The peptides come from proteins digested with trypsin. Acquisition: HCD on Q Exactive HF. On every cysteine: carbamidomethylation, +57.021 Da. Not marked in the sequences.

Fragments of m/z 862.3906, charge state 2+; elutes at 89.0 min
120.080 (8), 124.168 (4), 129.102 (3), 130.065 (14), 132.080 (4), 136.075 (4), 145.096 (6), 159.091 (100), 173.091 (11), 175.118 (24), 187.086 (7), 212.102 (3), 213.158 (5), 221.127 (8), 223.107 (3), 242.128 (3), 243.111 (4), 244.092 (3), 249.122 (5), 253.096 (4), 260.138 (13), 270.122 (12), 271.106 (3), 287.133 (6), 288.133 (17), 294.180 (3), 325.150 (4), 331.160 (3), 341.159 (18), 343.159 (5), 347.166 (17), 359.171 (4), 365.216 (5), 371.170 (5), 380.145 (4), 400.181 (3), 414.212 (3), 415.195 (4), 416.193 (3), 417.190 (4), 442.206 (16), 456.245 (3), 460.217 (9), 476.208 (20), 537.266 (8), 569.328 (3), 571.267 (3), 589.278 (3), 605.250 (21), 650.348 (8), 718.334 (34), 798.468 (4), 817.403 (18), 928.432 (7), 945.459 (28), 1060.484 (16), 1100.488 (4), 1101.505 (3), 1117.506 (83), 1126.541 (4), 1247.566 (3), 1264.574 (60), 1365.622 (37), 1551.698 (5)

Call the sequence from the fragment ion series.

Precursor m/z = 862.3906, charge = 2+, neutral mass = 1722.767 Da.

y series, C-terminal end first, starting from the mass of water plus a proton (19.018):
y1 175.118: +156.100 = R
y3 347.166: +172.048 = perhaps D + G (order unknown)
y4 476.208: +129.042 = E
y5 605.250: +129.042 = E
y6 718.334: +113.084 = L/I
y7 817.403: +99.069 = V
y8 945.459: +128.056 = Q
y9 1060.484: +115.025 = D
y10 1117.506: +57.022 = G
y11 1264.574: +147.068 = F
y12 1365.622: +101.048 = T
y13 1551.698: +186.076 = W
From: last y ion; to: whole peptide (MH+); difference: 172.08 = perhaps A + T (order unknown)

The b ions, taken from the N-terminus, build up from a proton (1.007):
b2 173.091: +172.084 = perhaps A + T (order unknown)
b3 359.171: +186.080 = W
b4 460.217: +101.046 = T

The steps fix [172.084]WTFGDQVLEE[172.048]R, where a mass stands for residues that they leave open. Leu and Ile weigh the same, so both are written L.

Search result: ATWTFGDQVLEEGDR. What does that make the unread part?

The gap of 172.084 is AT, calculated 172.085.
The gap of 172.048 is GD, calculated 172.048.
Calculated mass 1722.785 Da; observed 1722.767 Da.

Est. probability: 0.99
Fragment annotation:
imm. F 120.080
a2+ 145.096
imm. W 159.091
b2+ 173.091
y1+ 175.118
internal-VL 213.158
internal-TF-CO 221.127
internal-DQ 244.092
internal-TF 249.122
internal-TW-CO 260.138
internal-TW-H2O 270.122
internal-TW 288.133
b3-H2O+ 341.159
internal-DQV 343.159
y3+ 347.166
b3+ 359.171
internal-GDQV 400.181
b4-H2O+ 442.206
internal-DQVL 456.245
b4+ 460.217
y4+ 476.208
b5-H2O+ 589.278
y5+ 605.250
y6+ 718.334
y7+ 817.403
y8-NH3+ 928.432
y8+ 945.459
y9+ 1060.484
y10-NH3+ 1100.488
y10+ 1117.506
y11+ 1264.574
y12+ 1365.622
y13+ 1551.698